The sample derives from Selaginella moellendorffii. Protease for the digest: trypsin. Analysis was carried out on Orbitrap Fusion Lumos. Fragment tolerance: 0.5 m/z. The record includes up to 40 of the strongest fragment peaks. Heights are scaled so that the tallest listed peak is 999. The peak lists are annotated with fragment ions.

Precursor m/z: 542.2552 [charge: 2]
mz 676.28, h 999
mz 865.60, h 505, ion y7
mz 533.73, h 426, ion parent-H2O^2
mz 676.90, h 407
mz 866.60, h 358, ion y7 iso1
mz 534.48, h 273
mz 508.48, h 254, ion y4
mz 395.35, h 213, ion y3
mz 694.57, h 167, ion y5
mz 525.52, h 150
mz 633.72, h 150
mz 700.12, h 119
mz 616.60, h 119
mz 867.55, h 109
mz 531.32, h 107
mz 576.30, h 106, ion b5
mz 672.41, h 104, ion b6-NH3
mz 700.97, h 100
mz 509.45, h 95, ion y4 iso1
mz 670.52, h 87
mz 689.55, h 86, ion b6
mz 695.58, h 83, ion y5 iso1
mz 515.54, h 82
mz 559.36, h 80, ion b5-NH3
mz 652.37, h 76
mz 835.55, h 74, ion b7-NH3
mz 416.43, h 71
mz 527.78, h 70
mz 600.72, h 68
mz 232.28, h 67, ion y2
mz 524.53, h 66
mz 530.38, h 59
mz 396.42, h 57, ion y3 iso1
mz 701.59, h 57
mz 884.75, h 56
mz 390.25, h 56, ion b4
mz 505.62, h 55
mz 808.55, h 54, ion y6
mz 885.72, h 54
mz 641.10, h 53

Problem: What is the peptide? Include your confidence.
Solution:
1) SMGNWLYGR: near certain

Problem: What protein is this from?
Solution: Peptidase M16C associated domain-containing protein (SELMODRAFT_152047, D8S2U3), residues 390 to 398.

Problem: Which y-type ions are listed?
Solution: y2, y3, y4, y5, y6 and y7.

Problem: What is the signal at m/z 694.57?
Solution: m/z 694.57 is identified as y5, representing the last 5 residues (WLYGR), charge 1+.

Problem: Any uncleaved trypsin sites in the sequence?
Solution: Missed cleavages: none.